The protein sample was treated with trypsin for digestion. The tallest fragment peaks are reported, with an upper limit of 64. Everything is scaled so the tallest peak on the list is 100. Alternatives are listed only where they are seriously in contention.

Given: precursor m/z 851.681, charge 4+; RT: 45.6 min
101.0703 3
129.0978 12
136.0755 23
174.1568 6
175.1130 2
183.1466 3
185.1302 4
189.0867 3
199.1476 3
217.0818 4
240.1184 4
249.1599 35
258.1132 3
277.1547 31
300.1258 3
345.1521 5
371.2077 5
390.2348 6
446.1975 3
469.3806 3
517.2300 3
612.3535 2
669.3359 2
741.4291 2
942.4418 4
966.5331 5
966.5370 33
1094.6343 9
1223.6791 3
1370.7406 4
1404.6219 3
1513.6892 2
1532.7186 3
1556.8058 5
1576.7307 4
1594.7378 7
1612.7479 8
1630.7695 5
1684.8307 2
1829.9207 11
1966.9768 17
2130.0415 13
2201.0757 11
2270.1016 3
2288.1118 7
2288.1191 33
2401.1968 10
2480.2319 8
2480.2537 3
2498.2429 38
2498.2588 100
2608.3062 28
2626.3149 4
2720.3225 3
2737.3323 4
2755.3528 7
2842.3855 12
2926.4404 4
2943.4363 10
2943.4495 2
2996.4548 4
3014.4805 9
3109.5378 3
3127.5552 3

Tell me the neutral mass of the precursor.
Computed: 3402.695 Da. Method: (m/z − 1.00728) × 4.

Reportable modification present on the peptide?
The answer is no.

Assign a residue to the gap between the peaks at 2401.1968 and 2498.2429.
With a residue mass of 97.0528, proline (P) matches the gap of 97.0461.

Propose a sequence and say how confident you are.
#1 YLIATSEQPISAYHSGEWFEKPQEQLPVR 99%

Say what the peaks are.
741.43: y6 | 966.54: y8 | 1094.63: y9 | 1223.68: y10 | 1370.74: y11 | 1829.92: y15 | 1966.98: y16 | 2130.04: y17 | 2201.08: y18 | 2288.11: y19 | 2401.20: y20 | 2498.24: y21 | 2626.31: y22 | 2755.35: y23 | 2842.39: y24 | 2943.44: y25 | 3014.48: y26 | 3127.56: y27 | 277.15: b2 | 390.23: b3 | 2270.10: y19-H2O | 2480.23: y21-H2O | 2608.31: y22-H2O | 2737.33: y23-H2O | 2996.45: y26-H2O | 3109.54: y27-H2O | 249.16: a2 | 185.13: int. IA | 189.09: int. TS | 217.08: int. SE | 669.34: int. PISAYH | 101.07: Q immonium | 136.08: Y immonium